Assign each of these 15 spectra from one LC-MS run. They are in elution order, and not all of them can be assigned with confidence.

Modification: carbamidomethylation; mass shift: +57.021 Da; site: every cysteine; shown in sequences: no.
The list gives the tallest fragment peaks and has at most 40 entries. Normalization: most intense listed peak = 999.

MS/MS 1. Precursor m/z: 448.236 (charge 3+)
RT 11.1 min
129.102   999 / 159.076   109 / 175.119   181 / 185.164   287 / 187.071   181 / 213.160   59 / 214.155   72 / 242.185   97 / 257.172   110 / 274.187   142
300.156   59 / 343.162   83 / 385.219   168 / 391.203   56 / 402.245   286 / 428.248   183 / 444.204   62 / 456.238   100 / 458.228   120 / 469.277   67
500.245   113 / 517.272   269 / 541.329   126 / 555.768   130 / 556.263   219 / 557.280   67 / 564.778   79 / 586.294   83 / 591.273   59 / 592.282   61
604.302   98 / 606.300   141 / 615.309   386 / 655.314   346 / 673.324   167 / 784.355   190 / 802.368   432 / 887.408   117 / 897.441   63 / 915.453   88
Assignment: LKGELES(-h2o)SDQVR (75%); else LKGELESS(-h2o)DQVR (15%)
Identified fragments (best match): {"y1": 175.119, "y2": 274.187, "y3": 402.245, "y4": 517.272, "y5": 604.302, "y6": 673.324, "y7": 802.368, "y8": 915.453, "y8++": 458.228, "y11++": 615.309, "b2": 242.185, "b4": 428.248, "b5": 541.329, "y3-NH3": 385.219, "y4-NH3": 500.245, "y5-H2O": 586.294, "y6-H2O": 655.314, "y7-H2O": 784.355, "y8-H2O": 897.441, "y11-H2O++": 606.300, "internal-GE-CO": 159.076, "internal-GE": 187.071, "internal-GEL": 300.156, "internal-DQV": 343.162}

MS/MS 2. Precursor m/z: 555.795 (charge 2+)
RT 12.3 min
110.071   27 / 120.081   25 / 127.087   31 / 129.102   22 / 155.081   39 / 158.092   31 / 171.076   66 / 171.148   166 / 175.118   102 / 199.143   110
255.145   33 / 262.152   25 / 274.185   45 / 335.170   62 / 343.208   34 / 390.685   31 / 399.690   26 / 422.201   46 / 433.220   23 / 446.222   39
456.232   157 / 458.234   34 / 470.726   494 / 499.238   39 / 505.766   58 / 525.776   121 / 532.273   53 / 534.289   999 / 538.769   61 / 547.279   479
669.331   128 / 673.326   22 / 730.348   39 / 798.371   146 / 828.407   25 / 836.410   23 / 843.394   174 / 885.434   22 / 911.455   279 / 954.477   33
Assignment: RFEQK(carb)GFR (35%)
Identified fragments: {"y1": 175.118, "y7": 954.477, "b3": 433.220, "y1-NH3": 158.092, "precursor-NH3++": 547.279, "imm F": 120.081}

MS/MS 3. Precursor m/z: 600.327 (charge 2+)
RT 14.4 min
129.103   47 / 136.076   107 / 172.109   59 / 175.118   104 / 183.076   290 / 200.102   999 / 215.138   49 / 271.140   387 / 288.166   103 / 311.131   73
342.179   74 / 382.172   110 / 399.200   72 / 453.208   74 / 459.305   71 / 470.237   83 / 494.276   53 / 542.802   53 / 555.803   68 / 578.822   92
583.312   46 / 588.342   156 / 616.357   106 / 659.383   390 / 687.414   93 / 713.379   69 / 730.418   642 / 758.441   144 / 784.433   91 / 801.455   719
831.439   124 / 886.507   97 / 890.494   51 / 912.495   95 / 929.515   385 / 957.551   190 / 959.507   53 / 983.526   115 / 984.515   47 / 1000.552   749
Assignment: AQAQAAAEK(carb)LR (90%)
Identified fragments: {"y1": 175.118, "y3": 459.305, "y4": 588.342, "y5": 659.383, "y6": 730.418, "y7": 801.455, "y8": 929.515, "y9": 1000.552, "b2": 200.102, "b3": 271.140, "b4": 399.200, "b5": 470.237, "y7-NH3": 784.433, "y8-NH3": 912.495, "y9-NH3": 983.526, "y10-H2O++": 555.803, "b2-NH3": 183.076, "b4-NH3": 382.172, "b5-NH3": 453.208, "a2": 172.109, "internal-AQAA": 342.179}

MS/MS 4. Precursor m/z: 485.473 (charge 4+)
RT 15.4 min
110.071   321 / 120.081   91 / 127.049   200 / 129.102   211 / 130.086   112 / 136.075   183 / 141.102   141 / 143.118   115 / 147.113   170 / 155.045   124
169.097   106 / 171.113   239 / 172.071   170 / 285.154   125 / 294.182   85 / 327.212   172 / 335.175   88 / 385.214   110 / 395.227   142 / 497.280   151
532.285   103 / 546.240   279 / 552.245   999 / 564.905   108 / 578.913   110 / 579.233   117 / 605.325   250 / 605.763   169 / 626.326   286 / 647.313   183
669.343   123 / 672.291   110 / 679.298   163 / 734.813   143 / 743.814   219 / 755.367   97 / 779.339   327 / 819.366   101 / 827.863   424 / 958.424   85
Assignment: LGNPAEFHDSSDHHTFK (99%)
Identified fragments: {"y1": 147.113, "y2": 294.182, "y3": 395.227, "y4": 532.285, "y5": 669.343, "y5++": 335.175, "y8": 958.424, "y10++": 605.763, "y11++": 679.298, "y12++": 743.814, "y13++": 779.339, "y14++": 827.863, "y14+++": 552.245, "b2": 171.113, "b3": 285.154, "y1-H2O": 129.102, "y1-NH3": 130.086, "y12-H2O++": 734.813, "a2": 143.118, "internal-PA-CO": 141.102, "internal-PA": 169.097, "internal-GN": 172.071, "imm H": 110.071, "imm F": 120.081}

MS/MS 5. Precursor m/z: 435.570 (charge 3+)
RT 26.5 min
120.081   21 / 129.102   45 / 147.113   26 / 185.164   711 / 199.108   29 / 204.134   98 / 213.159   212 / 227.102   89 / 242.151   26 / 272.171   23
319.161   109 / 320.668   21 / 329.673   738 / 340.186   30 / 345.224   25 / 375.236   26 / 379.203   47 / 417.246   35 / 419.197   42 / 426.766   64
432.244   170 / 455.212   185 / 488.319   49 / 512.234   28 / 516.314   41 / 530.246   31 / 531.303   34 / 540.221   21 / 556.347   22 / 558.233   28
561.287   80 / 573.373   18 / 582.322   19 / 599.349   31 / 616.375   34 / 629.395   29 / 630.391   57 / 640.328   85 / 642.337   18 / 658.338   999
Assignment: CVNTTLQIK(carb)GK (35%)
Identified fragments: {"y1": 147.113, "y2": 204.134, "y3": 375.236, "y4": 488.319, "y5": 616.375, "y1-H2O": 129.102, "y5-NH3": 599.349, "b5-H2O": 558.233}

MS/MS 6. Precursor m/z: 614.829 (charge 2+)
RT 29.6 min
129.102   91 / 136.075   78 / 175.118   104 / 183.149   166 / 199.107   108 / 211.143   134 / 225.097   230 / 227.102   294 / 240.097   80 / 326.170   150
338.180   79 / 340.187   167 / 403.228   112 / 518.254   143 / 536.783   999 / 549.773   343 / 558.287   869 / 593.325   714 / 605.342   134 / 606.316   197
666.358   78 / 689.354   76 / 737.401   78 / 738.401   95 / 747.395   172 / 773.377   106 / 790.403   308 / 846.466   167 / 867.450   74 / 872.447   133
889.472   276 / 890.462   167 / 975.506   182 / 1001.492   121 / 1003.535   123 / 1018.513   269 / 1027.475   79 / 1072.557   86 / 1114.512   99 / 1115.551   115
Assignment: LPEVTK(carb)DVER (90%)
Identified fragments: {"y1": 175.118, "y3": 403.228, "y4": 518.254, "y5": 689.354, "y6": 790.403, "y7": 889.472, "y8": 1018.513, "y9++": 558.287, "b2": 211.143, "b3": 340.187, "y6-NH3": 773.377, "y7-NH3": 872.447, "y8-NH3": 1001.492, "y9-NH3++": 549.773, "a2": 183.149, "precursor-NH3++": 606.316, "internal-PE-CO": 199.107, "internal-PE": 227.102, "internal-PEV": 326.170}

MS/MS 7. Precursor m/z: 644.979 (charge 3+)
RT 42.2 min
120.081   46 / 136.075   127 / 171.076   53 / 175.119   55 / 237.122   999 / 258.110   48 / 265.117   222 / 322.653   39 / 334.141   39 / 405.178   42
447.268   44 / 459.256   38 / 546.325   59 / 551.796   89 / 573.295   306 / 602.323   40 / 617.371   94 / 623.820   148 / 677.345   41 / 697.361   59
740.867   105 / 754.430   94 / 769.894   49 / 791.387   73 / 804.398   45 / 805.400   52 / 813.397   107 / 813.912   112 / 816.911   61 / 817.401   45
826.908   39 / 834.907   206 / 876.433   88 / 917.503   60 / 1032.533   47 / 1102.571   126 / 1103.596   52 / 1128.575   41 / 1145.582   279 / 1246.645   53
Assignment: TYSTSFTPMYHAVTK(carb)R (85%)
Identified fragments: {"y1": 175.119, "y3": 447.268, "y5": 617.371, "y6": 754.430, "y7": 917.503, "y7++": 459.256, "y9": 1145.582, "y9++": 573.295, "y10": 1246.645, "y10++": 623.820, "y11++": 697.361, "y12++": 740.867, "y13++": 791.387, "y14++": 834.907, "b2": 265.117, "y9-NH3": 1128.575, "b3-H2O": 334.141, "a2": 237.122, "imm F": 120.081, "imm Y": 136.075}

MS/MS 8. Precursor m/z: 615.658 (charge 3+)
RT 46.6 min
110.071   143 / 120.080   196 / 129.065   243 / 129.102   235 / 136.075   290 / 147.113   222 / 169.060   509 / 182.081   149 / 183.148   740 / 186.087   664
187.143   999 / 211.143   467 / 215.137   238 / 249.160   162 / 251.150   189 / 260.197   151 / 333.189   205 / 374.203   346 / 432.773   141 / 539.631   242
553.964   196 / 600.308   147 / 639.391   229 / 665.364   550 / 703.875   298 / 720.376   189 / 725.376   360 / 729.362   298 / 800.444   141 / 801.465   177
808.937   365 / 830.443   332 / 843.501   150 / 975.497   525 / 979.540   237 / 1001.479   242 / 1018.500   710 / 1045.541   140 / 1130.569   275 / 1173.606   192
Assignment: GQPIYIQFSNHK(carb)ELK (40%)
Identified fragments: {"y1": 147.113, "y2": 260.197, "y8": 1045.541, "y9": 1173.606, "y11++": 725.376, "y13++": 830.443, "y13+++": 553.964, "b2": 186.087, "y1-H2O": 129.102, "b2-NH3": 169.060, "b10-H2O": 1130.569, "imm H": 110.071, "imm F": 120.080, "imm Y": 136.075}

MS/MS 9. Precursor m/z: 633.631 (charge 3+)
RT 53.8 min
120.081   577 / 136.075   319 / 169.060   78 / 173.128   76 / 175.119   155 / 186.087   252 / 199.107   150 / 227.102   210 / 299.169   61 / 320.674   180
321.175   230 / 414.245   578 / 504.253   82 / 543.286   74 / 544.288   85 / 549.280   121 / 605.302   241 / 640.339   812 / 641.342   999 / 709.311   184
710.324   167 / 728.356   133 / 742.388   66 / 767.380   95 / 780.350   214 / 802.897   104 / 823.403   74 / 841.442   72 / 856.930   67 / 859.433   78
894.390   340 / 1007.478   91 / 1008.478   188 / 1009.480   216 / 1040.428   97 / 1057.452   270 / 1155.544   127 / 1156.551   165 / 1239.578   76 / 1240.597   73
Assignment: LSLDGQNIYNACCTLR isolated at M+1 (90%)
Identified fragments: {"y1": 175.119, "y4": 549.280, "y5": 709.311, "y6": 780.350, "y7": 894.390, "y8": 1057.452, "b7": 728.356, "b8": 841.442, "y8-NH3": 1040.428, "a2": 173.128, "imm Y": 136.075}

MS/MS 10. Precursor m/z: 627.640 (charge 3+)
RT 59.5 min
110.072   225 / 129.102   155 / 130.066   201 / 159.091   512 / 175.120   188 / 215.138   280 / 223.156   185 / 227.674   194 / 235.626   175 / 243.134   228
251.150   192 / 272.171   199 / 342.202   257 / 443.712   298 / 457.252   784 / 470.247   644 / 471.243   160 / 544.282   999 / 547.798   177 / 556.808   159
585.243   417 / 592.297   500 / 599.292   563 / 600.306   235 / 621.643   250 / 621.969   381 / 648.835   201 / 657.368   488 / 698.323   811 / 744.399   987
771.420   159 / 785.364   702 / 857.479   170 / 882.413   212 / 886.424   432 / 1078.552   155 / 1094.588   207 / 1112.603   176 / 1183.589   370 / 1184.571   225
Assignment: N(deam)GQFHIPSITWEHTGR (95%)
Identified fragments: {"y1": 175.120, "y4": 470.247, "y4++": 235.626, "y5": 599.292, "y6": 785.364, "y7": 886.424, "y7++": 443.712, "y10": 1183.589, "y10++": 592.297, "y11++": 648.835, "b5": 585.243, "b6": 698.323, "b8": 882.413, "b10-H2O": 1078.552, "precursor-H2O+++": 621.643, "precursor-NH3+++": 621.969, "internal-IT": 215.138, "internal-HI-CO": 223.156, "internal-HI": 251.150, "imm H": 110.072, "imm W": 159.091}

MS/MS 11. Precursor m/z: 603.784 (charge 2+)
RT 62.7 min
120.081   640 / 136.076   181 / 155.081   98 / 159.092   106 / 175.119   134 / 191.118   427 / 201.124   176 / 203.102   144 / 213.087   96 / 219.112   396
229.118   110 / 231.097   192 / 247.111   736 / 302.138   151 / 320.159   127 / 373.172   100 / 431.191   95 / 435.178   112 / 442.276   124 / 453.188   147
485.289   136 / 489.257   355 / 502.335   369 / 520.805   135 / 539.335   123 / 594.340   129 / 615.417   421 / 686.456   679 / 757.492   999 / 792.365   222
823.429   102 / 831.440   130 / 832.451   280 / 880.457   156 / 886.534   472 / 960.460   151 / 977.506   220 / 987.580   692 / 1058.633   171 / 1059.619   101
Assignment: HWEPEIPAPM (55%)
Identified fragments: {"y2": 247.111, "b3": 453.188, "b6": 792.365, "b8": 960.460, "b3-H2O": 435.178, "imm W": 159.092}

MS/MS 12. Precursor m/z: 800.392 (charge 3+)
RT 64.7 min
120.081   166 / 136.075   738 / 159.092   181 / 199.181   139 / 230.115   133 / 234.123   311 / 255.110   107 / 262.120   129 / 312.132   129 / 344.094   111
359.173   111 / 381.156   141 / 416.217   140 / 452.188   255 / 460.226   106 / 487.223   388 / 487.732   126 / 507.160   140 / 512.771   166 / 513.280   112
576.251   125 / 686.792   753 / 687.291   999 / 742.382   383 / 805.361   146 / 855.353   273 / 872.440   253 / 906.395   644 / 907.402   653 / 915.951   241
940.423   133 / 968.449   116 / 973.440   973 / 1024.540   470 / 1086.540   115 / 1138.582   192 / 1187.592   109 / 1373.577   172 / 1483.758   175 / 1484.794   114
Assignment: (carb)-GGPGSAVSPYPTFNPSSDVAALHK (35%)
Identified fragments: {"y10": 1024.540, "y10++": 512.771, "y11": 1138.582, "y14": 1483.758, "y14++": 742.382, "y16++": 872.440, "y17++": 915.951, "b3": 255.110, "b4": 312.132, "b5-H2O": 381.156, "b6-H2O": 452.188, "internal-FNP": 359.173, "imm F": 120.081, "imm Y": 136.075}

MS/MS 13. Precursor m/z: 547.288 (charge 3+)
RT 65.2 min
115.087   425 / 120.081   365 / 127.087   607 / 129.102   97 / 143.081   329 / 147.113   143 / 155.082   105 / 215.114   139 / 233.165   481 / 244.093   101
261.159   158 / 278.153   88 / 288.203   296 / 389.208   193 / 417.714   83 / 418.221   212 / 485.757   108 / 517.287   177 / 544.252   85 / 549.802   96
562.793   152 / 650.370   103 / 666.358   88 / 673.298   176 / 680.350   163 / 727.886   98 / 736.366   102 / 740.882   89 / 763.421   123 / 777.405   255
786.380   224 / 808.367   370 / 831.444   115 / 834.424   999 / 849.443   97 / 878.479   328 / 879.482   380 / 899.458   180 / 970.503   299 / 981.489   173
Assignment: unknown

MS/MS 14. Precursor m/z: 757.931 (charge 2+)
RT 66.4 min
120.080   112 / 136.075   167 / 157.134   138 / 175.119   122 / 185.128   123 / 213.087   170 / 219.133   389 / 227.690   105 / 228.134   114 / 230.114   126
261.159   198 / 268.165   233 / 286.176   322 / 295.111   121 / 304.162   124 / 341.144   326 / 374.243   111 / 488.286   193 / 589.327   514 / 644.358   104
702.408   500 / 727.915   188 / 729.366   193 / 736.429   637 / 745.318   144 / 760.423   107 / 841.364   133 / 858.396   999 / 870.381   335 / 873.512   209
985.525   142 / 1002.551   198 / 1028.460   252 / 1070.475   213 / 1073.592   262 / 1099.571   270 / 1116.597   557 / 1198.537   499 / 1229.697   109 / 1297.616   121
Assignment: LATLNEK(carb)LTALER (90%)
Identified fragments: {"y1": 175.119, "y2": 304.162, "y4": 488.286, "y5": 589.327, "y6": 702.408, "y7": 873.512, "y8": 1002.551, "y9": 1116.597, "y10": 1229.697, "b2": 185.128, "b3": 286.176, "y8-NH3": 985.525, "y9-NH3": 1099.571, "b3-H2O": 268.165, "a2": 157.134}

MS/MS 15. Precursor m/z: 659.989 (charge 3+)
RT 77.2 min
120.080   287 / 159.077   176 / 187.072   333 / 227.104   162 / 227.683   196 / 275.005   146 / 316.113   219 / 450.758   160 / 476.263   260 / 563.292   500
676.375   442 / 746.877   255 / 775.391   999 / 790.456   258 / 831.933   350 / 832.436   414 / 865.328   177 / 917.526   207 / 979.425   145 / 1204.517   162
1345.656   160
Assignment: GEELGGGQDPVQLLSGFPR with a sodium ion in place of a proton (+21.982 Da) (unlocalised) (90%)
Identified fragments: {"y4": 476.263, "y5": 563.292, "y6": 676.375, "y8": 917.526, "y14++": 746.877, "y15++": 775.391, "y16++": 831.933, "b2": 187.072, "b3": 316.113, "b9": 865.328, "y8-NH3++": 450.758, "a2": 159.077, "imm F": 120.080, "y16++ 13C": 832.436}

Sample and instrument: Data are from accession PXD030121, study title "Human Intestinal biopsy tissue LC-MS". Species: Homo sapiens. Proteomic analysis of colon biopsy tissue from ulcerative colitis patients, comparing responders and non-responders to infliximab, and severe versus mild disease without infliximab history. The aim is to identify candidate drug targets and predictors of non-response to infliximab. The sample: material: colon biopsy tissue; clinical group: severe ulcerative colitis; treatment: none (no infliximab history). Digestion protease: trypsin. Instrument: Orbitrap Exploris 480, HCD.